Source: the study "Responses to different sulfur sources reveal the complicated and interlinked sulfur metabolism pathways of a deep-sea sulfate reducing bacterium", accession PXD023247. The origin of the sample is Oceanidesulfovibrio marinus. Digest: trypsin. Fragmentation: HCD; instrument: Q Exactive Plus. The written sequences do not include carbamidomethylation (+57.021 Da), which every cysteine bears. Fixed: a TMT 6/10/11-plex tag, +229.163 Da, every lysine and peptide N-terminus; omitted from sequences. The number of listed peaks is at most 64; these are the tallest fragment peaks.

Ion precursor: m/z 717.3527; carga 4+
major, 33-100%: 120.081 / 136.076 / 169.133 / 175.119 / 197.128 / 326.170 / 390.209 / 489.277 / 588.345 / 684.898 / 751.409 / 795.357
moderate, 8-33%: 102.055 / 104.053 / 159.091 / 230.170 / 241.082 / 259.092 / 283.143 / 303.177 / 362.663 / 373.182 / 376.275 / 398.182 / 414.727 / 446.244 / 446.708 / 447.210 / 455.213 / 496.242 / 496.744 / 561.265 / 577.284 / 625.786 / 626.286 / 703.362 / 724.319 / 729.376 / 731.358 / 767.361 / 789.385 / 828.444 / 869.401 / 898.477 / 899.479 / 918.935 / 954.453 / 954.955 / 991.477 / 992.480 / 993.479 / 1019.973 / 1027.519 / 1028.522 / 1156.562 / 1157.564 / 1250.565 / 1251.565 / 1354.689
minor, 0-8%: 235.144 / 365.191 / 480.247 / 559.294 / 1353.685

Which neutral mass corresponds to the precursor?
From (m/z − 1.00728) × 4 we get 2865.382 Da.

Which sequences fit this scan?
SEPWVMAVCGDYDRDVVVNAAQR
Posterior probability: 99%

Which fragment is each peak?
mz,ion
102.055,immonium E
104.053,immonium M
136.076,immonium Y
159.091,immonium W
175.119,y1
230.170,cleaved tag
303.177,y2
446.244,b2
559.294,y5
703.362,y12++
729.376,b4
789.385,y14++
828.444,b5
869.401,y15++
918.935,y16++
954.453,y17++
954.955,y17++ isotope
1019.973,y18++

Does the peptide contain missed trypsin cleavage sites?
Yes: after R14 (1 in all).

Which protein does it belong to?
Insulinase family protein (E8L03_07705, A0ABX6NDZ7), residues 676 to 698; number of other genes with the same peptide: 1.

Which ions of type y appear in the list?
y1, y2, y5, y12, y14, y15, y16, y17 and y18.

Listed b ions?
b2, b4 and b5.